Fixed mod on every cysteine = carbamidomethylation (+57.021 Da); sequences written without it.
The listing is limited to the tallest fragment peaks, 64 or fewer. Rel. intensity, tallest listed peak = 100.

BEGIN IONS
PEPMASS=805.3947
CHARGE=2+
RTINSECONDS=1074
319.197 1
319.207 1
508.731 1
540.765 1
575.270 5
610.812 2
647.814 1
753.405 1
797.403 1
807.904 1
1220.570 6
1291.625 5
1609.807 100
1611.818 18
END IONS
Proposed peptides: not identified
Precursor neutral mass: 1608.775 Da

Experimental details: Biological source: Arabidopsis thaliana. Sample conditions: material: seedlings; time: 10 days; extract: anti-GFP immunoprecipitation. Protease: trypsin. These are CID spectra acquired on timsTOF Pro.